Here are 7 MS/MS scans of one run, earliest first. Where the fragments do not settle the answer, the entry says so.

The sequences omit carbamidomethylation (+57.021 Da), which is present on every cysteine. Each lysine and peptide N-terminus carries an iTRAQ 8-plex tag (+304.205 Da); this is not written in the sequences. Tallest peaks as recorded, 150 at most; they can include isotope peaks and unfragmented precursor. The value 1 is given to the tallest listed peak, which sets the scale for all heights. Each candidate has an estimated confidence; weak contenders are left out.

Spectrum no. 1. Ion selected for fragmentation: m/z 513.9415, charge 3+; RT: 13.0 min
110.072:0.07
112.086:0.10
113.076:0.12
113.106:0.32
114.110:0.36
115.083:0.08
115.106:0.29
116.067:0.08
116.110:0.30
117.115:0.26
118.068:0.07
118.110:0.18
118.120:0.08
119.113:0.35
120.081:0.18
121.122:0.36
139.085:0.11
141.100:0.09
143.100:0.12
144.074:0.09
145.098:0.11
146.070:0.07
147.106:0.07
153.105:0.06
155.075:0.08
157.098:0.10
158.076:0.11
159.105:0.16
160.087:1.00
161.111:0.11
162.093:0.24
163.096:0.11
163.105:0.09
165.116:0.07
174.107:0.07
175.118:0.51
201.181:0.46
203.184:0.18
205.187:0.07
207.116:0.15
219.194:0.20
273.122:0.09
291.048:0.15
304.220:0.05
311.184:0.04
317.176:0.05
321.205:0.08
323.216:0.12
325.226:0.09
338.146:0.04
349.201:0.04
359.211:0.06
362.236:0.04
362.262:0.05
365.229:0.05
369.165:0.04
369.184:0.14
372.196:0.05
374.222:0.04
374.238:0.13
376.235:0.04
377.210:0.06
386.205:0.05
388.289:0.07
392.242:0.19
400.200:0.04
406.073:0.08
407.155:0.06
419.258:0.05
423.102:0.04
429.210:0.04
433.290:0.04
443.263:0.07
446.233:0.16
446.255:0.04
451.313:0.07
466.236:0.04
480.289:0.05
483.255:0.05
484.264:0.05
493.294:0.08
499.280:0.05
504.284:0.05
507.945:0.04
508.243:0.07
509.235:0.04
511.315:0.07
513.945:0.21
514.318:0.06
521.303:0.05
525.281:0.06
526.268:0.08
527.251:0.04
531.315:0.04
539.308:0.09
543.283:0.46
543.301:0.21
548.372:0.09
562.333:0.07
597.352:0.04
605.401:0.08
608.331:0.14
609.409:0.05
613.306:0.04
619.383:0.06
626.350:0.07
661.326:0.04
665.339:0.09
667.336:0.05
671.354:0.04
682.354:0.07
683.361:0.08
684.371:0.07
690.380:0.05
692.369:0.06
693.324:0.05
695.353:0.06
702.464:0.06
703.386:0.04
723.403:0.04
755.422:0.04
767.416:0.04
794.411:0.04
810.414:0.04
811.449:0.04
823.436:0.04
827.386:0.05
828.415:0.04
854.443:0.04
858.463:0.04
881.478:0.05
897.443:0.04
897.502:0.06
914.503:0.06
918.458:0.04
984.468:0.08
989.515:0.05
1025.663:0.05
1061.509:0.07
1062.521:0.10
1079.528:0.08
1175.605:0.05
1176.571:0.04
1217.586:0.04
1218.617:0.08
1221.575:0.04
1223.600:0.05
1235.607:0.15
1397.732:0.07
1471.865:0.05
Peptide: SFSSQRPGVDR [leaning]
Interpreted peaks:
imm R-NH3	112.086
tag reporter	113.106
tag reporter	114.110
tag reporter	115.106
tag reporter	116.110
tag reporter	117.115
tag reporter	118.110
tag reporter	118.120
tag reporter	119.113
tag reporter	121.122
y1	175.118
y2-NH3	273.122
int. SQR	372.196
b1	392.242
y4-NH3	429.210
y4	446.233
b6^2+	499.280
p-H2O^3+	507.945
a2	511.315
p^3+	513.945
b2-H2O	521.303
y5-H2O	525.281
y5-NH3	526.268
b2	539.308
y5	543.283
b3-H2O	608.331
b3	626.350
y6-NH3	682.354
b10^2+	683.361
b4-H2O	695.353
y7-NH3	810.414
b5-H2O	823.436
y8-NH3	897.443
y9-NH3	984.468

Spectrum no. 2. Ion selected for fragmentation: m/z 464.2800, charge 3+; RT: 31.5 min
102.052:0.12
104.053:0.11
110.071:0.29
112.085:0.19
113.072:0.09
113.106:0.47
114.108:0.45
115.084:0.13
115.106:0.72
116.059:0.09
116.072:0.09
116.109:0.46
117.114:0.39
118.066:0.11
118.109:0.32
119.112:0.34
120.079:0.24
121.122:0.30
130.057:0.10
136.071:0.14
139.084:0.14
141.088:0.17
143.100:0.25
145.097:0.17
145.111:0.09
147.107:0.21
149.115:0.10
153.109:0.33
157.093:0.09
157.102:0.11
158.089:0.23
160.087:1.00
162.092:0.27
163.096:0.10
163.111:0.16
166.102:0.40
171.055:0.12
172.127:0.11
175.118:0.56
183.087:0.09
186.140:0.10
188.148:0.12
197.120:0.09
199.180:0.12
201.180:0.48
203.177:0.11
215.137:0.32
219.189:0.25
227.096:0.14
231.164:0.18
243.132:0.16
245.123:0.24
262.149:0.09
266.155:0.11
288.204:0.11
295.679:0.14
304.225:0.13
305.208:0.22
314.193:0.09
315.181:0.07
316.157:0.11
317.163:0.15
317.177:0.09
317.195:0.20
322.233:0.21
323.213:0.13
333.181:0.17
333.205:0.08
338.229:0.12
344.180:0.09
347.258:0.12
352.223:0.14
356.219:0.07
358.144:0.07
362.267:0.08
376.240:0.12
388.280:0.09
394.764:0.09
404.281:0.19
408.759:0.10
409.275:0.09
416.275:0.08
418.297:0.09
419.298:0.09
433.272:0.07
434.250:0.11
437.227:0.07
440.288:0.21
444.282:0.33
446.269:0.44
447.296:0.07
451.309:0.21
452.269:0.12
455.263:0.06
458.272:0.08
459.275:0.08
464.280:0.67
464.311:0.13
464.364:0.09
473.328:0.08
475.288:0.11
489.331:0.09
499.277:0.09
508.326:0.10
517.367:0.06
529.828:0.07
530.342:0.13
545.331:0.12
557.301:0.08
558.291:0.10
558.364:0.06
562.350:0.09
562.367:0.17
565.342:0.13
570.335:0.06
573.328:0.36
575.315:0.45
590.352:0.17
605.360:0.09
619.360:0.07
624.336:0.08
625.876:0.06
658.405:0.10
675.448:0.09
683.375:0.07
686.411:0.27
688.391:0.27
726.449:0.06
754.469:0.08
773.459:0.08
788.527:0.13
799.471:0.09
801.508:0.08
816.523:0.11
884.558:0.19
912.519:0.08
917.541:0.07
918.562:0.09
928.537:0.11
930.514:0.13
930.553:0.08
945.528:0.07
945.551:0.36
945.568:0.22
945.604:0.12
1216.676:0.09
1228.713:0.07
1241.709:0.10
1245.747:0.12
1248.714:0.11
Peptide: RELLELASR [confident]
Share of listed intensity explained: 40%
Protein: Vigilin (Hdlbp, Q8VDJ3)
Residues: 495-503
Interpreted peaks:
imm R-NH3	112.085
tag reporter	113.106
tag reporter	114.108
tag reporter	115.106
tag reporter	116.109
tag reporter	117.114
tag reporter	118.109
tag reporter	119.112
tag reporter	121.122
y1-NH3	158.089
y1	175.118
b1^2+	231.164
y2-NH3	245.123
y2	262.149
b2^2+	295.679
y3-H2O	315.181
y3-NH3	316.157
y3	333.181
b3^2+	352.223
int. ELL	356.219
b4^2+	408.759
y4	446.269
p-H2O^3+	458.272
p^3+	464.280
b6^2+	529.828
y5-H2O	557.301
y5-NH3	558.291
a2	562.367
b7^2+	565.342
b2-NH3	573.328
y5	575.315
b2	590.352
a3	675.448
b3-NH3	686.411
y6	688.391
a4	788.527
b4	816.523
y8-H2O	912.519
b5-NH3	928.537
y8	930.514
b5	945.568

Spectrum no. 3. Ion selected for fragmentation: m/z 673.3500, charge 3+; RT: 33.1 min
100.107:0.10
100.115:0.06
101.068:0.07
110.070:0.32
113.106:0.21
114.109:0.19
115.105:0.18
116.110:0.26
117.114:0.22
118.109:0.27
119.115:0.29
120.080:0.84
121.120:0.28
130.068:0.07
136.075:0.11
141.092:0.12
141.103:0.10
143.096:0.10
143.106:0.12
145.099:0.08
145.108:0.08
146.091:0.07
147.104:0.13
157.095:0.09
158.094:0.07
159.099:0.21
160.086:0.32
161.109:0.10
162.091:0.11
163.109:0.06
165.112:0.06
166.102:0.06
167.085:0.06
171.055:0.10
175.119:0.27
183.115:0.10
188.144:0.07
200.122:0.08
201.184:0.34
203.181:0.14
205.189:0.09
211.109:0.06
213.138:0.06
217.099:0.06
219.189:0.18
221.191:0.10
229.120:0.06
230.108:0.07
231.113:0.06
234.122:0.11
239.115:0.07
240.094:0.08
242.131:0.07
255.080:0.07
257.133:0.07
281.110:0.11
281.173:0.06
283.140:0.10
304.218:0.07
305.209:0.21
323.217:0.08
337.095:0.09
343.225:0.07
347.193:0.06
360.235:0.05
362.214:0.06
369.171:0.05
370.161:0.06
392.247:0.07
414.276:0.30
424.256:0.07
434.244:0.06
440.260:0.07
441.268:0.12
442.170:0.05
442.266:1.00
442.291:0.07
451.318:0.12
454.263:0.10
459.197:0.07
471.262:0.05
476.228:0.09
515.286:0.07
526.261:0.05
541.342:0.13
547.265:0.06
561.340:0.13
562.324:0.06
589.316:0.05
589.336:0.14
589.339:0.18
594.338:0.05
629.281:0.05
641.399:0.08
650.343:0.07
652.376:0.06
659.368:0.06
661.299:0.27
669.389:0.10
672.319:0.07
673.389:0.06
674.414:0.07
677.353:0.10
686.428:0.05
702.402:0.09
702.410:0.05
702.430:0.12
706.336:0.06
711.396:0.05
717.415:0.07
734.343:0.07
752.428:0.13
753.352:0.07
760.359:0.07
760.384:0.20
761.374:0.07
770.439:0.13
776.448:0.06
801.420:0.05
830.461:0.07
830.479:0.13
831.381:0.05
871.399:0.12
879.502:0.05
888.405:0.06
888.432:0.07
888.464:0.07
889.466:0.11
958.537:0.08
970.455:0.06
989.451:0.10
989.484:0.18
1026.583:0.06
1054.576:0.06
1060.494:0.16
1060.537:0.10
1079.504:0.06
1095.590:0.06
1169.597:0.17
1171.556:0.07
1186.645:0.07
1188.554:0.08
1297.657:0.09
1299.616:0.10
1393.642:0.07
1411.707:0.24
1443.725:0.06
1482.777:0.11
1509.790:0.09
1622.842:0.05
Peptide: HFLQQATQVNAWDR [confident]
Share of listed intensity explained: 37%
Protein: Nuclear pore glycoprotein p62 (Nup62, Q63850)
Residues: 354-367
Interpreted peaks:
imm H	110.070
tag reporter	113.106
tag reporter	114.109
tag reporter	115.105
tag reporter	116.110
tag reporter	117.114
tag reporter	118.109
tag reporter	119.115
tag reporter	121.120
y1-NH3	158.094
y1	175.119
a1	414.276
b1	442.266
y3-NH3	459.197
b5-NH3^2+	471.262
y3	476.228
b6^2+	515.286
y4	547.265
a2	561.340
b2	589.339
y5	661.299
b3	702.430
y6	760.384
b4	830.479
y7-NH3	871.399
y7	888.432
b5	958.537
y8	989.484
y9	1060.537
y10-NH3	1171.556
y10	1188.554
y11-NH3	1299.616
y12-H2O	1411.707

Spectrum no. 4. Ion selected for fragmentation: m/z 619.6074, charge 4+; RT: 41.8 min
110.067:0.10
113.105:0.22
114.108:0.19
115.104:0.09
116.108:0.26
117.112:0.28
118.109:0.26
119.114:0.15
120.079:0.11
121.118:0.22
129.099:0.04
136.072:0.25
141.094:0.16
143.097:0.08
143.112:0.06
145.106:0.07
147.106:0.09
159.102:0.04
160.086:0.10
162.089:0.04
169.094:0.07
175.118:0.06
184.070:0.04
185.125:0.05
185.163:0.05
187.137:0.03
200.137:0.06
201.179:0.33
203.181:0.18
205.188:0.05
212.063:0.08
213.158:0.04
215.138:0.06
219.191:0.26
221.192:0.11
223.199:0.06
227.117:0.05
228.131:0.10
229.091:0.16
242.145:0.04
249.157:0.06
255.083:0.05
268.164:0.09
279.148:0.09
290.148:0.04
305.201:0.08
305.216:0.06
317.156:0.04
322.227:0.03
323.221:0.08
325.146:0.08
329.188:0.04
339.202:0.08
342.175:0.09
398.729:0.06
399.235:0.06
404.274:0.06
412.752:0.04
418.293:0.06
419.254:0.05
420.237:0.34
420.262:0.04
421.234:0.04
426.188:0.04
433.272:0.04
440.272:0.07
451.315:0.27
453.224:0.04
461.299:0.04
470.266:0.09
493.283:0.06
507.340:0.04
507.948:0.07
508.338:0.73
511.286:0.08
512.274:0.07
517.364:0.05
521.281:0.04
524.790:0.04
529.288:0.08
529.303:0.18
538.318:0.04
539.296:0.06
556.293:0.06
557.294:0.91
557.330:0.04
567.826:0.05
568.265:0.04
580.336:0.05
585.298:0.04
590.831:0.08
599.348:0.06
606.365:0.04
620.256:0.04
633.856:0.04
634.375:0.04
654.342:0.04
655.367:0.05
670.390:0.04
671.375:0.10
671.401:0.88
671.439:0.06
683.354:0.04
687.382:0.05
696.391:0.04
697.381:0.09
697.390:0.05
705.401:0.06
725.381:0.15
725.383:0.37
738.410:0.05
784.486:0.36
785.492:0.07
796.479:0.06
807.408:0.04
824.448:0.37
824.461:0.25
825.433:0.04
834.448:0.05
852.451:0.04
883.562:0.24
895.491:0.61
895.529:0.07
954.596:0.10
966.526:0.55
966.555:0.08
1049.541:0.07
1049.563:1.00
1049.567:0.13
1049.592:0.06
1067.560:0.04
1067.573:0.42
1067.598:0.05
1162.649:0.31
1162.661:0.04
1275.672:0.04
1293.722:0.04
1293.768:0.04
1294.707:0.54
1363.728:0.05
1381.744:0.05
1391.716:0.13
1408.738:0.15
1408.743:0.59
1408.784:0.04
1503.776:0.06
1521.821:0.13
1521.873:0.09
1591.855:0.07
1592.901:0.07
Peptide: DHPAVAATLNNLAVLYGK [confident]
Share of listed intensity explained: 57%
Interpreted peaks:
tag reporter	113.105
tag reporter	114.108
tag reporter	115.104
tag reporter	116.108
tag reporter	117.112
tag reporter	118.109
tag reporter	119.114
tag reporter	121.118
imm Y	136.072
int. VL-CO	185.163
int. VL	213.158
int. TL	215.138
int. NN	229.091
int. PAV	268.164
b2^2+	279.148
int. PAVA	339.202
int. LNN	342.175
b1	420.237
y1	451.315
y2	508.338
int. PAVAAT	511.286
a2	529.303
b2-H2O	539.296
b2	557.294
b9^2+	590.831
b3	654.342
y3	671.401
a4	697.390
b4	725.383
y4	784.486
y4 iso1	785.492
b5	824.461
y5	883.562
b6	895.491
y6	954.596
b7	966.526
b8-H2O	1049.567
b8	1067.573
b9-H2O	1162.649
b10	1294.707
b11-NH3	1391.716
b11	1408.743
b12	1521.821

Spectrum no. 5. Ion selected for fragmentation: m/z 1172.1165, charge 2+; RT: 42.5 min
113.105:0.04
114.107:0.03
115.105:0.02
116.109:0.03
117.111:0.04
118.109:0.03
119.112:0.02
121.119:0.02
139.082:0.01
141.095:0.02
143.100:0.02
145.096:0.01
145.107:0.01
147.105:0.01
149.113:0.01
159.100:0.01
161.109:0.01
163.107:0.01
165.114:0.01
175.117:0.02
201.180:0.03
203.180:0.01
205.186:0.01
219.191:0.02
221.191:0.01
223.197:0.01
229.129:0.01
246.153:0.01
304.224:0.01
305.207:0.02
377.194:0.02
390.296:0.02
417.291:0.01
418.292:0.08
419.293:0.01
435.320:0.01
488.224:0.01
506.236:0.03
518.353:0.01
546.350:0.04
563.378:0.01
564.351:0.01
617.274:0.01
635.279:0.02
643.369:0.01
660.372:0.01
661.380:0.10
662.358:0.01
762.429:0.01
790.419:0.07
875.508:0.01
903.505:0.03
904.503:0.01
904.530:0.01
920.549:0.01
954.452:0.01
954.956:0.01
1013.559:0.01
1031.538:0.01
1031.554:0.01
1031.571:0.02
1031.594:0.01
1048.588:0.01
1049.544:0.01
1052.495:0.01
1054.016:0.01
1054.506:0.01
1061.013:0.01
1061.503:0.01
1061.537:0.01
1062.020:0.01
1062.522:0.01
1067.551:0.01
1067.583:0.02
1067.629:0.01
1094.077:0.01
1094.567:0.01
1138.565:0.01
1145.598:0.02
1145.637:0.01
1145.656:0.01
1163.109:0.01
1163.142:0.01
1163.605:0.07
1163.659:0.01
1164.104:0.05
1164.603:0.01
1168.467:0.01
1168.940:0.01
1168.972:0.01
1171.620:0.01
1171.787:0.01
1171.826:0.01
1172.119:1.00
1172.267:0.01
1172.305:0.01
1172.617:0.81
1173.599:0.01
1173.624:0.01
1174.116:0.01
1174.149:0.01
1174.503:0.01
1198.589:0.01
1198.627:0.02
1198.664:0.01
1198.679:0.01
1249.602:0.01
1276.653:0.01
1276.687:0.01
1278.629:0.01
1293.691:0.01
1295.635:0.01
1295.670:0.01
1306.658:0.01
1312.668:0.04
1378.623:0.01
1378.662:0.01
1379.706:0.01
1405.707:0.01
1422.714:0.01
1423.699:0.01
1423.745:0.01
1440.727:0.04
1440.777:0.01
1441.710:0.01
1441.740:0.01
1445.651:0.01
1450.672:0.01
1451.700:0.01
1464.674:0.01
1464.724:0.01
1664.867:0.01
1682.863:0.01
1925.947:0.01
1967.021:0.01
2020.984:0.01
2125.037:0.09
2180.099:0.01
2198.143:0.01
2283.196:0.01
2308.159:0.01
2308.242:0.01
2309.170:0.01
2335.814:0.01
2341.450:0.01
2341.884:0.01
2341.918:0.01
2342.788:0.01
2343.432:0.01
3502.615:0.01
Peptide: LQDEIQNMKEEMAR [confident]
Share of listed intensity explained: 82%
Protein: Vimentin (Vim, P20152)
Residues: 365-378
Interpreted peaks:
tag reporter	113.105
tag reporter	114.107
tag reporter	115.105
tag reporter	116.109
tag reporter	117.111
tag reporter	118.109
tag reporter	119.112
tag reporter	121.119
y1	175.117
y2-NH3	229.129
y2	246.153
y3	377.194
a1	390.296
b1	418.292
b1 iso1	419.293
y4-H2O	488.224
y4	506.236
a2	518.353
b2	546.350
y5-H2O	617.274
y5	635.279
b3-H2O	643.369
b3	661.380
a4	762.429
b4	790.419
a5	875.508
b5	903.505
b5 iso1	904.503
y13-H2O^2+	954.452
y13-H2O^2+ iso1	954.956
b6-H2O	1013.559
b6	1031.571
b12^2+	1049.544
y6	1067.583
b7	1145.598
p-H2O^2+	1163.109
p-NH3^2+	1163.605
p-NH3^2+ iso1	1164.104
p-NH3^2+ iso2	1164.603
p^2+	1172.119
p^2+ iso1	1172.617
y7	1198.627
b8	1276.653
y8-NH3	1295.635
y8	1312.668
y9-H2O	1422.714
y9-NH3	1423.699
y9	1440.727
y9 iso1	1441.740
y11-H2O	1664.867
y11	1682.863
y13	1925.947
b11	1967.021

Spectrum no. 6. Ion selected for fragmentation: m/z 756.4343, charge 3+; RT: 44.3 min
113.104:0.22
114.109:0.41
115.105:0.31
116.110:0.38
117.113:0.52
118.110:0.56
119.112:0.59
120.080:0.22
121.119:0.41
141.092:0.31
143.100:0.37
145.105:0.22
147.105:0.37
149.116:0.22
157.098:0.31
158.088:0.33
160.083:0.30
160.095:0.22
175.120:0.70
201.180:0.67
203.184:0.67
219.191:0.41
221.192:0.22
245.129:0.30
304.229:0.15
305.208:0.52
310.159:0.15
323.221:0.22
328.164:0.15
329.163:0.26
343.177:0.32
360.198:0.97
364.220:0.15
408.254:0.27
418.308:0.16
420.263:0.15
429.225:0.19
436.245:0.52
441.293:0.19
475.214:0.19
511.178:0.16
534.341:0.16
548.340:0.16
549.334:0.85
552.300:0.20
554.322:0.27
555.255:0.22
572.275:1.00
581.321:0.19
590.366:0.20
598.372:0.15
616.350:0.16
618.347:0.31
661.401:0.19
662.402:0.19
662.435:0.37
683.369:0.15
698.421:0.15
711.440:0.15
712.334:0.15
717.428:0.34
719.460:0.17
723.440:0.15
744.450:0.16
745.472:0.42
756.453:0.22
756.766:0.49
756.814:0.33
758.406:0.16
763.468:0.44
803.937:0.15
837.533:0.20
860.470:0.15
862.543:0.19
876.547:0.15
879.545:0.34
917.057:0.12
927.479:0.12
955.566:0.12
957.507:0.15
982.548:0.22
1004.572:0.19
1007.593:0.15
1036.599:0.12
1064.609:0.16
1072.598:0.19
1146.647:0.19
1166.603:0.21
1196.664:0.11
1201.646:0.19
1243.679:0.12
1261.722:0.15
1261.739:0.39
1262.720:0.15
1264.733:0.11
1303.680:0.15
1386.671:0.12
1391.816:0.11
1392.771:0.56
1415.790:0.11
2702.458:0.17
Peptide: MLITIMGTVKPNANR [fairly confident]
Share of listed intensity explained: 31%
Protein: Galectin-3 (Lgals3, P16110)
Residues: 144-158
Interpreted peaks:
tag reporter	113.104
tag reporter	114.109
tag reporter	115.105
tag reporter	116.110
tag reporter	117.113
tag reporter	118.110
tag reporter	119.112
tag reporter	121.119
y1	175.120
y3-NH3	343.177
y3	360.198
a1	408.254
b1	436.245
b2	549.334
b4-H2O	745.472
b4	763.468
b5	876.547
b6	1007.593
b7	1064.609
y9-NH3	1243.679
b9	1264.733

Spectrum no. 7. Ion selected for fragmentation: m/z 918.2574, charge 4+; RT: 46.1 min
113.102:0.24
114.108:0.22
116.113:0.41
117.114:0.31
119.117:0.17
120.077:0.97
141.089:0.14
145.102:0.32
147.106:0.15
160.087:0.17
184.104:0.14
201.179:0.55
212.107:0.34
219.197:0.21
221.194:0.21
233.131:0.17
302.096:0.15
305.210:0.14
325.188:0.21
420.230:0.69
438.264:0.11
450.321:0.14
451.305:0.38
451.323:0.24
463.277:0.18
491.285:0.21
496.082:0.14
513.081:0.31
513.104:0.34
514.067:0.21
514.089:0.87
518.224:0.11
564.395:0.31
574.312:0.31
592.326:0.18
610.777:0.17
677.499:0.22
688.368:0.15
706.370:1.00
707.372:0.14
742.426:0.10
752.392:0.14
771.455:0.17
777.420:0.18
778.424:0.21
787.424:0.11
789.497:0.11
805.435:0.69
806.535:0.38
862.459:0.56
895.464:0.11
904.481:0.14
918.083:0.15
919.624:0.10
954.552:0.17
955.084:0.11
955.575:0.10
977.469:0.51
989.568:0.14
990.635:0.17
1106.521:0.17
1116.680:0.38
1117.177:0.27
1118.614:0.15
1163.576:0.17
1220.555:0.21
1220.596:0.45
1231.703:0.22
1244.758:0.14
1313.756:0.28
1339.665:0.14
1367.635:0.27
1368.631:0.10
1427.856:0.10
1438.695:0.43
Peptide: DATNVGDEGGFAPNILENKEALELLK [confident]
Share of listed intensity explained: 47%
Protein: Alpha-enolase (Eno1, P17182)
Residues: 203-228
Interpreted peaks:
tag reporter	113.102
tag reporter	114.108
tag reporter	116.113
tag reporter	117.114
tag reporter	119.117
int. PNI	325.188
y5-H2O^2+	451.305
y1	451.323
a2	463.277
b2	491.285
y2	564.395
b3-H2O	574.312
b3	592.326
y3	677.499
b4-H2O	688.368
b4	706.370
b4 iso1	707.372
b5-H2O	787.424
y4-NH3	789.497
b5	805.435
y4	806.535
b6	862.459
b7	977.469
y6	990.635
b8	1106.521
y14^2+	1116.680
y14^2+ iso1	1117.177
b10	1220.555
b11	1367.635
b11 iso1	1368.631
b12	1438.695

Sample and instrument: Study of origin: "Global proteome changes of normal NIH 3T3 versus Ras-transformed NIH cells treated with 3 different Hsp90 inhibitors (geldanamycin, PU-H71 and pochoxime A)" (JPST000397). Organism of origin: Mus musculus. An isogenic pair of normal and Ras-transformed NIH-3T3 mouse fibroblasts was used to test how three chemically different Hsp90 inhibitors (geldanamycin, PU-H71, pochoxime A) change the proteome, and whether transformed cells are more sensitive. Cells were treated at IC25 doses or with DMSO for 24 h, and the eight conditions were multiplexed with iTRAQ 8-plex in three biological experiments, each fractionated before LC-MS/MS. Experimental condition: material: cultured fibroblast cells; time: 24 h treatment; medium: DMEM with 10% fetal bovine serum; mixed in run: normal NIH-3T3 and Ras-transformed NIH-3T3 cells treated with vehicle (DMSO), geldanamycin, PU-H71 or pochoxime A. Digest: trypsin. Instrument | TripleTOF 5600.